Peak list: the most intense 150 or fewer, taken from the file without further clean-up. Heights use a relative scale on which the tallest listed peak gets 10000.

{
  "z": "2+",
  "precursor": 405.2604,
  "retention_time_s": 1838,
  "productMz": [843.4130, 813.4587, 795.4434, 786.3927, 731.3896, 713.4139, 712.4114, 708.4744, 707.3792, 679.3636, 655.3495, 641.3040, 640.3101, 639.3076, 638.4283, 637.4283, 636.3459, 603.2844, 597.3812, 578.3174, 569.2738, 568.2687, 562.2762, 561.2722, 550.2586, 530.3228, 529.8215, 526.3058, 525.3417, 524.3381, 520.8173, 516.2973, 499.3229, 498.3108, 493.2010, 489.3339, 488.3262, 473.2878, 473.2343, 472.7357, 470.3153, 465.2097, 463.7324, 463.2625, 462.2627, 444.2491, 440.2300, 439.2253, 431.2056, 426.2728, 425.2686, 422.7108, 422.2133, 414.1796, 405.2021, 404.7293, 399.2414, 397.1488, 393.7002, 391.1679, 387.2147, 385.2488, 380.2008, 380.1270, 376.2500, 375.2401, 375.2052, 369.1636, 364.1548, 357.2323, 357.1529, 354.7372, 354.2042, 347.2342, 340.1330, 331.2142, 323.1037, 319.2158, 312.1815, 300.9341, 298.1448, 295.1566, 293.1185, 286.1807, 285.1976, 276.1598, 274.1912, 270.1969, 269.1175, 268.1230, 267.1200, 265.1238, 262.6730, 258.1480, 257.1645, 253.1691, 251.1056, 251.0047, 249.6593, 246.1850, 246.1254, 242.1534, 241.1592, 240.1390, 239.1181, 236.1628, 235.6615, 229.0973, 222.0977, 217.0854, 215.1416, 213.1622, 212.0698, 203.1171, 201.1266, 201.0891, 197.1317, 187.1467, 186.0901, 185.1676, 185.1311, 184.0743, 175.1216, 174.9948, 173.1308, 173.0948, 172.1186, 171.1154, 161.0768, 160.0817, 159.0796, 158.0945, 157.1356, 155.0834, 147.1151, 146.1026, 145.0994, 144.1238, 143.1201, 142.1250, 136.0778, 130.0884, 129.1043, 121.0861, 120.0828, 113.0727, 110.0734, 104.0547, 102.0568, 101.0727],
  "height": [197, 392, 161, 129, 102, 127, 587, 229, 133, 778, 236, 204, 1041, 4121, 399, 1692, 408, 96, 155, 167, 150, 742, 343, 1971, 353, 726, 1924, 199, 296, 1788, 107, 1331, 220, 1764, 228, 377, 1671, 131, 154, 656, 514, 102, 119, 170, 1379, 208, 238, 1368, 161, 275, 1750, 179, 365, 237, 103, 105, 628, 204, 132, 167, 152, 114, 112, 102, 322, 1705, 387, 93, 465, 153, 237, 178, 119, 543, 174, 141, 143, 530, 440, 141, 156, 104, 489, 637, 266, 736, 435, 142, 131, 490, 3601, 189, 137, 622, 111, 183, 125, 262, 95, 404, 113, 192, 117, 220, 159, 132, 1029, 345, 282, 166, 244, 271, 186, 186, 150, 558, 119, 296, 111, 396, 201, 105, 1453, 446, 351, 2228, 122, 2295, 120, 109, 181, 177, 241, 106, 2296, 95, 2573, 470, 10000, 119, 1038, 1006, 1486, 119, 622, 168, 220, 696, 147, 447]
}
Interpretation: TALVIHR
Conf.: 0.99
Alternatives: -
Modified residues: none; Elemental formula: C36H64N12O9; Cleavages seen: 6 of 6; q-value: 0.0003; From protein: GNAT family N-acetyltransferase (BTBSAS_10190, A0A1D2K000); Protein's organism: Brochothrix thermosphacta; Neutral mass: 808.506 Da; Order not fixed by the main ion series: none
Labelled peaks:
mz,ion
145.0994,a2
173.0948,b2
524.3381,y4
425.2686,y3
637.4283,y5
175.1216,y1
286.1807,b3
319.2158,y5++
312.1815,y2
638.4283,y5 M+1
525.3417,y4 M+1
426.2728,y3 M+1
110.0734,H immonium
354.7372,y6++
158.0945,y1-NH3
262.6730,y4++
385.2488,b4
155.0834,b2-H2O
295.1566,y2-NH3
146.1026,a2 M+1

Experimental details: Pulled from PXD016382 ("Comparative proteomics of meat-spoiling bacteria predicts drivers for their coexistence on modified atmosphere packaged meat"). Conditions of this sample: material: bacterial cells; medium: meat simulation medium; time: exponential growth phase. enzyme=trypsin. Acquisition details: instrument Q Exactive HF-X, fragmentation HCD.